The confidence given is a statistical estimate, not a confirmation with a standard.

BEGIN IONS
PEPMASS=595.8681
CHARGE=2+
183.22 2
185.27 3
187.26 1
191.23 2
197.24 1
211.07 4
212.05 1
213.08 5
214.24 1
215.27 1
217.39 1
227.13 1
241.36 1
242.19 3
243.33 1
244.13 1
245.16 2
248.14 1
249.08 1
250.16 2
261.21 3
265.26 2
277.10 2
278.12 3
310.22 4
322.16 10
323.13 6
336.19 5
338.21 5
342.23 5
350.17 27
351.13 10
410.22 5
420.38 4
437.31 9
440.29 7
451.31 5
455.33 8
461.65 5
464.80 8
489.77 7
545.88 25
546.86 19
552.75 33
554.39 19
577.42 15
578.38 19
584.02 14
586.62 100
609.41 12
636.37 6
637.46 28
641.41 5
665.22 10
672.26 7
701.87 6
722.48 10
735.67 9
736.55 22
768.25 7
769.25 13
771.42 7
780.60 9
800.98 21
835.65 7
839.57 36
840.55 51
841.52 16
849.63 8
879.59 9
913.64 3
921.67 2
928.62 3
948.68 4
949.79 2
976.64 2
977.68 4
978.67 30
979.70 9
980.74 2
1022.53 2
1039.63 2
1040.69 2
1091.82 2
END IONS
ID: VLELVSITANK(+4.03)
Est. probability: 99%
Also possible: nothing close
Protein: Serine hydroxymethyltransferase, mitochondrial (SHMT2, P34897) | Location: 399-409 | Measured neutral mass: 1189.722 Da | Order not shown by the fragments: I7-T8, N10-K11
Labelled peaks: 265.26 is y2; 336.19 is y3; 637.46 is y6; 736.55 is y7; 849.63 is y8; 978.67 is y9; 1091.82 is y10; 213.08 is b2; 342.23 is b3; 455.33 is b4; 554.39 is b5; 641.41 is b6; 420.38 is y4-NH3; 185.27 is a2; 437.31 is y4 or b4-H2O; 586.62 is prec-H2O++; 979.70 is y9 isotope

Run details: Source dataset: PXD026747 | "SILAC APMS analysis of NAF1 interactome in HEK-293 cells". Species: Homo sapiens. Sample details: strain: Flp-In T-REx 293; material: cells; time: 3 h induction. Digested with trypsin. The measurements were made on LTQ Orbitrap Elite. Low-resolution MS/MS; allow 0.5 m/z on fragment masses.